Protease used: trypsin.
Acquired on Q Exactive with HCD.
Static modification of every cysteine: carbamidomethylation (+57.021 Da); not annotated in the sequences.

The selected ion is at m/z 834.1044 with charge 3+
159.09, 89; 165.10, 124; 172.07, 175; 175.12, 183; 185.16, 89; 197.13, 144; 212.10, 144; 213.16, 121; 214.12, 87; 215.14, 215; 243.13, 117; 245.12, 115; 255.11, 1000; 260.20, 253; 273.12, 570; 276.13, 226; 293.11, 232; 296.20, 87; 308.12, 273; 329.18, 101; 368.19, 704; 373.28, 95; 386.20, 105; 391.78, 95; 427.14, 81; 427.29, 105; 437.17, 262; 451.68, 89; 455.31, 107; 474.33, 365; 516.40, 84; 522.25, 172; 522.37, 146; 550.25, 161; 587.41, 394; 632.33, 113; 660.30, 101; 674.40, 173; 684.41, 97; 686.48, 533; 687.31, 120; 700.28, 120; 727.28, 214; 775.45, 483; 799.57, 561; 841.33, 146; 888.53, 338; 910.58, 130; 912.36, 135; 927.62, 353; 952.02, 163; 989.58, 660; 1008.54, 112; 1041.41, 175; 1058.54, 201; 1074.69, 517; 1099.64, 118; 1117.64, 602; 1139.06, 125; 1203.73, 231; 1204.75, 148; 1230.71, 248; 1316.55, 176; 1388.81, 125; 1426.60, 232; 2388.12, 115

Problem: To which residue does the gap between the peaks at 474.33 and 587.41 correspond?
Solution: The spacing comes out at 113.08. That corresponds to leucine or isoleucine (L/I), residue mass 113.08.

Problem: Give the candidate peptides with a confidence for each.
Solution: NGTIPDPNSTDNAEFQLVLTIIK [confident, 99%]

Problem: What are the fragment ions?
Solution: 260.20 -> y2 | 373.28 -> y3 | 474.33 -> y4 | 587.41 -> y5 | 686.48 -> y6 | 799.57 -> y7 | 927.62 -> y8 | 1074.69 -> y9 | 1203.73 -> y10 | 1388.81 -> y12 | 952.02 -> y17++ | 172.07 -> b2 | 273.12 -> b3 | 386.20 -> b4 | 1426.60 -> b14 | 455.31 -> y8-H2O++ | 255.11 -> b3-H2O | 368.19 -> b4-H2O | 245.12 -> a3 | 185.16 -> internal LV-CO | 197.13 -> internal TI-H2O | 212.10 -> internal PN | 213.16 -> internal LV | 215.14 -> internal TI | 276.13 -> internal FQ | 427.29 -> internal LVLT

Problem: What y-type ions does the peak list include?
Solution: y2, y3, y4, y5, y6, y7, y8, y9, y10, y12 and y17.

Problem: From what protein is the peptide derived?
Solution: Adenosylhomocysteinase (SAHH, P68172, Nicotiana sylvestris), residues 160 to 182; it is shared, with other genes numbering 2.

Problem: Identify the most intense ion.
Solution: m/z 255.11 is assigned as b3-H2O, that is, the first 3 residues (NGT), charge 1+ after loss of water.